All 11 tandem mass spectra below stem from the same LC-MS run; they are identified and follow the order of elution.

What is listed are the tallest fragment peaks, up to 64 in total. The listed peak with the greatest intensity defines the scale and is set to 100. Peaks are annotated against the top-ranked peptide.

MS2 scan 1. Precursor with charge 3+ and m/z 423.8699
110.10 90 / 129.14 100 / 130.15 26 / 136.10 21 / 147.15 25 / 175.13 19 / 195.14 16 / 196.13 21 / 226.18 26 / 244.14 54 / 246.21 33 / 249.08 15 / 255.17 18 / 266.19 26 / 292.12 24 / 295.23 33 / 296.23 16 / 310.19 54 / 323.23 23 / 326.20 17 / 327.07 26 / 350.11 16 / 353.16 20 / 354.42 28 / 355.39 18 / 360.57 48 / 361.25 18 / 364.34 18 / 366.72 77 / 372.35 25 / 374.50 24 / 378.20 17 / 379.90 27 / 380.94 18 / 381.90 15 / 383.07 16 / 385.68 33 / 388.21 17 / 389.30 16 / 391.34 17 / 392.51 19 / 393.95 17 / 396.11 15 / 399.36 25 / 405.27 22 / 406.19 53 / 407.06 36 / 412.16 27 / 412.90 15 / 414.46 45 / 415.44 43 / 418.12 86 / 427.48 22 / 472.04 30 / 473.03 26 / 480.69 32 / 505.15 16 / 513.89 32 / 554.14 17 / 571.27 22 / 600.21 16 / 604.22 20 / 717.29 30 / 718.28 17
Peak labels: 147.15 y1; 244.14 y2; 399.36 y7++; 480.69 y8++; 366.72 y9+++; 385.68 y10+++; 310.19 b3; 513.89 b9++; 129.14 y1-H2O; 226.18 y2-H2O; 292.12 b3-H2O; 372.35 y3 or b7-H2O++; 418.12 precursor-H2O+++; 110.10 imm. H; 136.10 imm. Y
Assignment: DGHYSNSHKPK (99%)
Chemical formula: C54H80N18O18 | Calculated monoisotopic mass: 1268.5898 Da

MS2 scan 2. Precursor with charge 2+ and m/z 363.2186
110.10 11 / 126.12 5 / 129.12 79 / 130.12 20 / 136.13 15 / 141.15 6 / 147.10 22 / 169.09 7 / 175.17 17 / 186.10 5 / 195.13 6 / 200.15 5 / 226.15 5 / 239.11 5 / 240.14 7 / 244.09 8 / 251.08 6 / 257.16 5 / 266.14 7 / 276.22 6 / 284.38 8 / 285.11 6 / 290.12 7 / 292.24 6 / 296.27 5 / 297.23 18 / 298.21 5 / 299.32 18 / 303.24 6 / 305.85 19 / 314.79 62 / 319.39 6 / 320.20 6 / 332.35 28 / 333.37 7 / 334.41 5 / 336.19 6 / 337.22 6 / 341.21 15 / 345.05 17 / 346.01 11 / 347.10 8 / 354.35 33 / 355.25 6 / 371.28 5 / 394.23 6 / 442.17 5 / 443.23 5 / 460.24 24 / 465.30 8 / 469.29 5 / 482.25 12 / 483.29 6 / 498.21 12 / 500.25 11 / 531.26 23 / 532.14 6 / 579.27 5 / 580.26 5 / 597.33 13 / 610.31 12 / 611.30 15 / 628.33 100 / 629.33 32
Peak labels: 147.10 y1; 244.09 y2; 443.23 y4; 500.25 y5; 597.33 y6; 299.32 y6++; 482.25 b5; 579.27 b6; 129.12 y1-H2O; 266.14 b3-NH3; 336.19 b4-H2O; 337.22 b4-NH3; 465.30 b5-NH3; 354.35 precursor-H2O++
Assignment: QPGAKPK (90%)
Chemical formula: C32H56N10O9 | Calculated monoisotopic mass: 724.4232 Da

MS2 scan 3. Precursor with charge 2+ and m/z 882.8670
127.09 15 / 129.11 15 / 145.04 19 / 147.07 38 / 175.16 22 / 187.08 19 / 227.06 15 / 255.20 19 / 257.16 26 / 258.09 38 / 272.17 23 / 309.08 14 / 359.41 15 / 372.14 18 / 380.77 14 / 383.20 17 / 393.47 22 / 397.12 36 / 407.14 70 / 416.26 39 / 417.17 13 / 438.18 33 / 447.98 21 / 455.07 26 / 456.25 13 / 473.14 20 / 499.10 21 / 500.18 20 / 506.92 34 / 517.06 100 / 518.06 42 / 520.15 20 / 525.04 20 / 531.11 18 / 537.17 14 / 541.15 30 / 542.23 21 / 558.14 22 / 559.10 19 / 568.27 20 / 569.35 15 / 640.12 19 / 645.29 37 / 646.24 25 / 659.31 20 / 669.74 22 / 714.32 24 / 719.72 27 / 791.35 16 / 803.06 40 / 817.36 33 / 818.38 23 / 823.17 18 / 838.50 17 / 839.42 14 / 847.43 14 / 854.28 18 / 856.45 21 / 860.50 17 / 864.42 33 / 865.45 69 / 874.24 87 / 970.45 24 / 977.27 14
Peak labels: 175.16 y1; 272.17 y2; 359.41 y3; 416.26 y4; 531.11 y5; 659.31 y6; 817.36 y8; 977.27 y9; 803.06 y15++; 258.09 b2; 372.14 b3; 473.14 b4; 255.20 y2-NH3; 455.07 b4-H2O; 568.27 b5-H2O; 874.24 precursor-H2O++; 417.17 y4 iso1
Assignment: C[+57.0215]PNTLDSC[+57.0215]SAQDGSPR (99%)
Chemical formula: C67H109N23O29S2 | Calculated monoisotopic mass: 1763.7203 Da

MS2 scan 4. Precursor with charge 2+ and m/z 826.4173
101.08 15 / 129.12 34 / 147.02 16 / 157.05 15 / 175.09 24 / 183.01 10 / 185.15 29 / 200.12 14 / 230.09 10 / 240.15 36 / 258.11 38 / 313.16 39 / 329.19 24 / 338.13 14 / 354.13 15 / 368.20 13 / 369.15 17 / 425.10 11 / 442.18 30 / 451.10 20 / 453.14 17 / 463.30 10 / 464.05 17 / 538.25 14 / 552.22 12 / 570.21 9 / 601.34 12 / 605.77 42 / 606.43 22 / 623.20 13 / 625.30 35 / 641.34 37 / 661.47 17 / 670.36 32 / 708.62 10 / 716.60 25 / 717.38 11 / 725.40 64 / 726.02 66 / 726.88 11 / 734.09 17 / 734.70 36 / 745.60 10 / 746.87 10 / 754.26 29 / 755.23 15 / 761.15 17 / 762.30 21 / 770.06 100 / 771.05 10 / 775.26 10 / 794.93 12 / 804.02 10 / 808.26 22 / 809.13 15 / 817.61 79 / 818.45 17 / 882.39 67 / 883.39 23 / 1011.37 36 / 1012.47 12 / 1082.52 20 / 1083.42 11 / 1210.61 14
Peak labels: 175.09 y1; 338.13 y2; 451.10 y3; 538.25 y4; 625.30 y5; 754.26 y6; 882.39 y7; 1011.37 y8; 1082.52 y9; 1210.61 y10; 605.77 y10++; 670.36 y11++; 734.70 y12++; 770.06 y13++; 185.15 b2; 313.16 b3; 442.18 b4; 570.21 b5; 641.34 b6; 425.10 b4-NH3; 552.22 b5-H2O; 157.05 a2 or y1-H2O; 817.61 precursor-H2O++; 755.23 y6 iso1; 883.39 y7 iso1; 1012.47 y8 iso1; 1083.42 y9 iso1
Assignment: IAQEKAEQESSLYR (99%)
Chemical formula: C70H114N20O26 | Calculated monoisotopic mass: 1650.8213 Da

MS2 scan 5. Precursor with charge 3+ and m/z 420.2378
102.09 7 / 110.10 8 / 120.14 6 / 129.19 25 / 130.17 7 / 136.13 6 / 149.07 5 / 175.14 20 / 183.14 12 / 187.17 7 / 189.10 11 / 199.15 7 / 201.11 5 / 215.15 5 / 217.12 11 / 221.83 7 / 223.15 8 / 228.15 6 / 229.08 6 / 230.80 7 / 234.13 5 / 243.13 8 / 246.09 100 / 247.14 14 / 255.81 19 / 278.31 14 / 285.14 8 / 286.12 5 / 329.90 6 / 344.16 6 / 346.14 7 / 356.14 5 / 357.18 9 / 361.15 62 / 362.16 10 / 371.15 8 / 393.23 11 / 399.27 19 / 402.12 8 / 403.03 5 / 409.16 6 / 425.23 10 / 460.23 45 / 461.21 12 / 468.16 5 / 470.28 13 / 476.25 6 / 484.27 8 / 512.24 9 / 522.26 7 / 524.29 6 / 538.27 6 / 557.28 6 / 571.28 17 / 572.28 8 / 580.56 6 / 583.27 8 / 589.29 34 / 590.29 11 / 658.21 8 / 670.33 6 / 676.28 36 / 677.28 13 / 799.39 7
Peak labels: 175.14 y1; 246.09 y2; 361.15 y3; 460.23 y4; 589.29 y5; 676.28 y6; 357.18 b3; 470.28 b4; 583.27 b5; 670.33 b6; 799.39 b7; 344.16 y3-NH3; 571.28 y5-H2O or y10-H2O++; 362.16 y3 iso1; 461.21 y4 iso1; 590.29 y5 iso1; 677.28 y6 iso1
Assignment: VKELLSEVDAR (99%)
Chemical formula: C54H95N15O19 | Calculated monoisotopic mass: 1257.6929 Da

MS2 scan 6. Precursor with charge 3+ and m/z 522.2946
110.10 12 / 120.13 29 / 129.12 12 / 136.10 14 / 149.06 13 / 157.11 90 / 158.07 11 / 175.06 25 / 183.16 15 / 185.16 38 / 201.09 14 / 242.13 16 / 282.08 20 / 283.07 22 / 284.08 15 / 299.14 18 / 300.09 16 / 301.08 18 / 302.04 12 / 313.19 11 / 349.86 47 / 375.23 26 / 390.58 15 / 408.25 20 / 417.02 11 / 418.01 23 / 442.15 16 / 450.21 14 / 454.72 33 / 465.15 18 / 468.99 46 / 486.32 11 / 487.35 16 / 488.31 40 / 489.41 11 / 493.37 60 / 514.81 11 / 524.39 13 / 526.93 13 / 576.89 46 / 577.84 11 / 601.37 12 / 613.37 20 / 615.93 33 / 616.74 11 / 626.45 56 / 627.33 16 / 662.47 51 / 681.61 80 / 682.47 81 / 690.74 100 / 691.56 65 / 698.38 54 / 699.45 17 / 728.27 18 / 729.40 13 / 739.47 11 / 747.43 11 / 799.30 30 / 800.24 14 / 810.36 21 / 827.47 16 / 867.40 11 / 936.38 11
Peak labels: 175.06 y1; 375.23 y3; 488.31 y4; 601.37 y5; 698.38 y6; 349.86 y6++; 827.47 y7; 526.93 y9++; 662.47 y12++; 442.15 y12+++; 690.74 y13++; 739.47 y14++; 493.37 y14+++; 185.16 b2; 242.13 b3; 867.40 b9; 408.25 b5-H2O; 157.11 a2 or y1-H2O; 489.41 y4 iso1; 699.45 y6 iso1
Assignment: SPGPSSPKEPLLLSR (99%)
Chemical formula: C69H117N19O22 | Calculated monoisotopic mass: 1563.8621 Da

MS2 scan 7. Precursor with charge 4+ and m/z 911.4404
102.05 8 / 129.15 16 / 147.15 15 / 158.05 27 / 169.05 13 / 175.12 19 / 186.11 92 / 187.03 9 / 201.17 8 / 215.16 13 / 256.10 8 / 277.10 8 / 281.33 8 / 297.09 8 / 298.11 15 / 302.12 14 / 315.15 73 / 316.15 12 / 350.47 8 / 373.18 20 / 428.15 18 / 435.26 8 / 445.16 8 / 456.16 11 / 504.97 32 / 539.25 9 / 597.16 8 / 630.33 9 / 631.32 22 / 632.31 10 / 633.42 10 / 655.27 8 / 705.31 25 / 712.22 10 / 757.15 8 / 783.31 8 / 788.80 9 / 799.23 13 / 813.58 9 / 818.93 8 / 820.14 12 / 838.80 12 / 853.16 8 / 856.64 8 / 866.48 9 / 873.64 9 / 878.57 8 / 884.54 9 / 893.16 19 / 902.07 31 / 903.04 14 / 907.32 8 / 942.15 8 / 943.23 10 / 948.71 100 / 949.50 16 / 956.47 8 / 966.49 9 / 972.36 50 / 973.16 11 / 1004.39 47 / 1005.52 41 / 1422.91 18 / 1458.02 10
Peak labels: 175.12 y1; 281.33 y5++; 705.31 y7; 907.32 y9; 1004.39 y10; 788.80 y16++; 902.07 y18++; 948.71 y27+++; 1458.02 y28++; 972.36 y28+++; 186.11 b2; 315.15 b3; 428.15 b4; 456.16 y4-H2O; 445.16 y9-H2O++; 169.05 b2-NH3; 297.09 b3-H2O; 298.11 b3-NH3; 712.22 b7-NH3; 783.31 b8-NH3; 158.05 a2 or y1-NH3; 630.33 b6 or y6-H2O
Assignment: NAEISDVAPVEETRELSPEQSTAGKPSDGSSALDR (90%)
Chemical formula: C149H244N44O62 | Calculated monoisotopic mass: 3641.7293 Da

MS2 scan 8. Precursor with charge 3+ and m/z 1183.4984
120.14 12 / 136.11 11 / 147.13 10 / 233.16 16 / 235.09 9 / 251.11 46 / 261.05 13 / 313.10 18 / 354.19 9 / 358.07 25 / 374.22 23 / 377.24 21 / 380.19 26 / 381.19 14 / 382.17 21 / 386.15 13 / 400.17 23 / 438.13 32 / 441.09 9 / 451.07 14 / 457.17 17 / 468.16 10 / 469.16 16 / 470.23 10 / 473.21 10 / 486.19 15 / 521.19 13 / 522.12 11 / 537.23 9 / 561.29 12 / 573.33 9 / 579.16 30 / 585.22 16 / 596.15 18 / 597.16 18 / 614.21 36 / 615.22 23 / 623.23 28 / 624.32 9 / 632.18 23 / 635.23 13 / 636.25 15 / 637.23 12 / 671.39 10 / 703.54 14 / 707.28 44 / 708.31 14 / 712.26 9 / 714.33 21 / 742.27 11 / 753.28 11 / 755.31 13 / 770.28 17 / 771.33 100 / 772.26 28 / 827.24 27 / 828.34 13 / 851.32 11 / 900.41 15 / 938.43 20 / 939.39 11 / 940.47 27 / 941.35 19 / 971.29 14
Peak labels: 147.13 y1; 438.13 y4; 537.23 y5; 771.33 y7; 900.41 y8; 573.33 y11++; 632.18 b7; 753.28 y7-H2O; 313.10 b4-NH3; 614.21 b7-H2O; 712.26 b8-NH3; 486.19 b6-H2O or y9++; 971.29 y9 or b10-H2O; 120.14 imm. F; 136.11 imm. Y; 772.26 y7 iso1
Assignment: QGSGSSQPMEVQEGYGFGSDDPYSSAEPHVSGM[+15.9949]K (90%)
Chemical formula: C148H218N40O58S2 | Calculated monoisotopic mass: 3547.4780 Da

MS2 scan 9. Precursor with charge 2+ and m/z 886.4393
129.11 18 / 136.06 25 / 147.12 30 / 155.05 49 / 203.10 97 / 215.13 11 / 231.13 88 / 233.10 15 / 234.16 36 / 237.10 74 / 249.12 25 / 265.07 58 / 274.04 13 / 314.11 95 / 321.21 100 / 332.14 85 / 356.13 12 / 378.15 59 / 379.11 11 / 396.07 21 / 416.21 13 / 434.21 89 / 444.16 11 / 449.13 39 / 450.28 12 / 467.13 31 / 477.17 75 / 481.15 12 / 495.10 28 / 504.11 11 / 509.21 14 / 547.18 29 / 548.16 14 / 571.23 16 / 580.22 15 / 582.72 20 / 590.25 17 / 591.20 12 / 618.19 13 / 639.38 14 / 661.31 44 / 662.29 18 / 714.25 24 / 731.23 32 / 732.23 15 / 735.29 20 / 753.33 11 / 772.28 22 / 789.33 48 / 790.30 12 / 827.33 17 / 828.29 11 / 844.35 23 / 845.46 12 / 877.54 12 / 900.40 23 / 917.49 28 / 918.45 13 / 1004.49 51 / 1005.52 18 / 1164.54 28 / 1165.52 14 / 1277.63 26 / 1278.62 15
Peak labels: 147.12 y1; 234.16 y2; 321.21 y3; 434.21 y4; 547.18 y5; 661.31 y6; 789.33 y7; 917.49 y8; 1004.49 y9; 1164.54 y10; 582.72 y10++; 1277.63 y11; 639.38 y11++; 231.13 b2; 332.14 b3; 495.10 b4; 129.11 y1-H2O; 416.21 y4-H2O; 314.11 b3-H2O; 477.17 b4-H2O; 590.25 b5-H2O; 203.10 a2; 580.22 a5; 827.33 a7; 877.54 precursor-H2O++; 136.06 imm. Y; 548.16 y5 iso1; 662.29 y6 iso1; 790.30 y7 iso1; 918.45 y8 iso1; 1005.52 y9 iso1; 1165.52 y10 iso1; 1278.62 y11 iso1
Assignment: VMTYIC[+57.0215]SQQNILSSK (99%)
Chemical formula: C75H126N20O25S2 | Calculated monoisotopic mass: 1770.8644 Da

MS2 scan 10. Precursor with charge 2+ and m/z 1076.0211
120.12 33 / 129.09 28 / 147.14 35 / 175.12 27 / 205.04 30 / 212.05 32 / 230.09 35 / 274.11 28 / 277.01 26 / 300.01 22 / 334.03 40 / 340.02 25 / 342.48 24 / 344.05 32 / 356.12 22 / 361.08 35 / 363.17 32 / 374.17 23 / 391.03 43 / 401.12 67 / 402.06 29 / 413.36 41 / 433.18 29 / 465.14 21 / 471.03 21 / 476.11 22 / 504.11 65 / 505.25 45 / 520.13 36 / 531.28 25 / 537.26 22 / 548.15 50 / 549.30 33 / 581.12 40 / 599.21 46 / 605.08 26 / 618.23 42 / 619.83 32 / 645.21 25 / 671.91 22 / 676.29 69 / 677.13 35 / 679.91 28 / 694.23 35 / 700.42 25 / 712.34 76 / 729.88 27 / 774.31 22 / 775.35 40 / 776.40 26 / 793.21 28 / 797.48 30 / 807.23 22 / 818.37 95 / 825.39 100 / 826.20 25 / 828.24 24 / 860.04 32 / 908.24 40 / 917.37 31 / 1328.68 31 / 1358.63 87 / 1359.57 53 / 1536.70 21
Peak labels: 175.12 y1; 274.11 y2; 531.28 y5; 645.21 y6; 774.31 y7; 1358.63 y13; 679.91 y13++; 729.88 y14++; 230.09 b2; 694.23 b6; 793.21 b7; 212.05 b2-H2O; 344.05 b3-NH3; 401.12 b4-NH3; 548.15 b5-NH3; 676.29 b6-H2O; 775.35 b7-H2O; 361.08 b3 or y3; 537.26 a5 or y10-H2O++; 120.12 imm. F; 677.13 b6-H2O iso1; 1359.57 y13 iso1
Assignment: QTMGFEVPGLTSEENGLSVR (90%)
Chemical formula: C91H147N25O33S | Calculated monoisotopic mass: 2150.0314 Da

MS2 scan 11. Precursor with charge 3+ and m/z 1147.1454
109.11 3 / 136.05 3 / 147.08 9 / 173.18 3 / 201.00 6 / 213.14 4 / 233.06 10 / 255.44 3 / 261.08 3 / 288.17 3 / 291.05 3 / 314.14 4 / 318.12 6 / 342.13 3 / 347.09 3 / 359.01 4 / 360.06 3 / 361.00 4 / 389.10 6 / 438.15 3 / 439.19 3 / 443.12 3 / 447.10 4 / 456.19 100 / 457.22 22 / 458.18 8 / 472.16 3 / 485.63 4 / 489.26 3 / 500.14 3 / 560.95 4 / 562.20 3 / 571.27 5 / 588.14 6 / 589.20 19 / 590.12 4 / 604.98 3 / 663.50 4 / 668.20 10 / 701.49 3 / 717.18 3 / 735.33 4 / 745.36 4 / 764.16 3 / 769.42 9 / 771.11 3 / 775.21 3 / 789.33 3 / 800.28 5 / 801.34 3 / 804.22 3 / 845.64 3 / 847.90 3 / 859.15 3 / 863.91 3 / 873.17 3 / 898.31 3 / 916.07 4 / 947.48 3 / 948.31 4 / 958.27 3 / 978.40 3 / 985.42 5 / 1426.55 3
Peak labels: 456.19 y4; 571.27 y5; 769.42 y7; 898.31 y8; 985.42 y9; 201.00 b2; 589.20 b6; 342.13 y3-NH3; 438.15 y4-H2O; 443.12 b4-H2O; 500.14 b5-H2O; 136.05 imm. Y; 457.22 y4 iso1; 590.12 b6 iso1
Assignment: EAPYGAPPFDMPDFEDDGGPYGESETPDPPSR (90%)
Chemical formula: C151H207N35O56S | Calculated monoisotopic mass: 3438.4147 Da

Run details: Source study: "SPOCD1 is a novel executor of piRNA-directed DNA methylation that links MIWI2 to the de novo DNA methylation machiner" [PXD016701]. Taxon: Mus musculus. Sample conditions: material: foetal testis; time: embryonic day 16.5; genotype: Spocd1 HA-tagged (Spocd1HA/+); treatment: benzonase; extract: anti-HA immunoprecipitation. Protease used: trypsin. Fragmentation was carried out by HCD, with Orbitrap Fusion Lumos as the instrument. Expect fragment mass errors of up to 0.5 m/z.